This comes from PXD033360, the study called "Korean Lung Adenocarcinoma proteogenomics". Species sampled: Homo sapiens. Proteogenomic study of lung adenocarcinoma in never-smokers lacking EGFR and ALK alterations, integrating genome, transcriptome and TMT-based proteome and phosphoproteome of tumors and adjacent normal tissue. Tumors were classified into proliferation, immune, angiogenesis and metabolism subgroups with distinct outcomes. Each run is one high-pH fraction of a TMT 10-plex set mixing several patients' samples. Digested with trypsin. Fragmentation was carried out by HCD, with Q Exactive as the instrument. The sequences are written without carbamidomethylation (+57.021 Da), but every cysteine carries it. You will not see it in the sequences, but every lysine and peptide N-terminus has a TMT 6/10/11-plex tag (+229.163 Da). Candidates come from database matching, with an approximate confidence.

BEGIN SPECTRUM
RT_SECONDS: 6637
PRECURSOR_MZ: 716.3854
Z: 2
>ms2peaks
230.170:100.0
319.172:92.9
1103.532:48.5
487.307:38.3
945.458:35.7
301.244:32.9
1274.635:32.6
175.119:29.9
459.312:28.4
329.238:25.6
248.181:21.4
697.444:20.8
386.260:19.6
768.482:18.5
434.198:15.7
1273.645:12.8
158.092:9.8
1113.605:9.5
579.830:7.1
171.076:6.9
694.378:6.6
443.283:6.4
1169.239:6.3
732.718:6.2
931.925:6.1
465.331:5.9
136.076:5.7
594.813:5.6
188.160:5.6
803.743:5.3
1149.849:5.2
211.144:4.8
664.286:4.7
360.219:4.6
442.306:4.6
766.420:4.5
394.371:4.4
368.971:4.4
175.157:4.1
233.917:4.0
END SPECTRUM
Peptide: VGTPLATEDSGR
Conf.: 99%
Mods: only the fixed ones
Theoretical neutral mass: 1430.7568 Da
Precursor mass error: -0.4 ppm
Intensity explained: 75%
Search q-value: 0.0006
From protein: Lysine-specific demethylase 4B (KDM4B, O94953)
Position in protein: 1063-1074
Taxon: Homo sapiens
Neutral mass: 1430.756 Da
Peak annotations:
175.12  y1+
319.17  y3+
434.20  y4+
664.29  y6+
945.46  y9+
1103.53  y11+
329.24  b1+
386.26  b2+
487.31  b3+
697.44  b5+
768.48  b6+
1113.61  b9+
158.09  y1-NH3+
301.24  a1+
459.31  a3+
211.14  int(PL)
230.17  cleaved tag